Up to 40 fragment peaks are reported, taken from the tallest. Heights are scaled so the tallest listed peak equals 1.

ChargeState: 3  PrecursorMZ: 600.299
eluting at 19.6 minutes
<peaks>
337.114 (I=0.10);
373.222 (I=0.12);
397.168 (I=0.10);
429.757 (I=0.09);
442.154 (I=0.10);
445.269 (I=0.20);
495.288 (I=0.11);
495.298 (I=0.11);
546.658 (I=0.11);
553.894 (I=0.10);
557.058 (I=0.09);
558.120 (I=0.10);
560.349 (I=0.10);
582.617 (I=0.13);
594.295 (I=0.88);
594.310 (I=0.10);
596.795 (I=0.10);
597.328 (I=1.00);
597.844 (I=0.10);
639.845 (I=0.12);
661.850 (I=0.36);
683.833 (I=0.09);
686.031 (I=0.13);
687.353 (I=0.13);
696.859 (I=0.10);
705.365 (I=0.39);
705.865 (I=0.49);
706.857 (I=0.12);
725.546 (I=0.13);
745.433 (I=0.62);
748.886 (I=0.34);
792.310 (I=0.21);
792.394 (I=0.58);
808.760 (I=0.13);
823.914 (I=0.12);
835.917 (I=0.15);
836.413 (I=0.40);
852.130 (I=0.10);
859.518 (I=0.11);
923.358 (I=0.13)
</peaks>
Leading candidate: QSSSSEGFMLGQKGRLS
Certainty: almost certain
Modifications: none; Matched intensity: 65%; Cleavages seen: 10 of 16; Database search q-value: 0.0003; Protein match: Svs2 protein (Semg1, Q3B802); Organism: Mus musculus; Measured neutral mass: 1797.875 Da; Residues the ladder does not order: G7-F8, G11-Q12, K13-S17
Annotation:
mz,ion
373.222,y7++
429.757,y8++
495.288,y9++
560.349,y5
594.295,precursor-H2O+++
597.328,y11++
661.850,y12++
696.859,y13-NH3++
705.365,y13++
705.865,y13++ isotope
745.433,y7
748.886,y14++
792.310,b8-H2O
792.394,y15++
835.917,y16++
923.358,b9-H2O

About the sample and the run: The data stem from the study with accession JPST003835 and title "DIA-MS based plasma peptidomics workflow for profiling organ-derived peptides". Species of origin: Mus musculus. The sample: material: muscle; extract: endogenous peptide extract. Protease digestion: not performed. Recorded on timsTOF HT.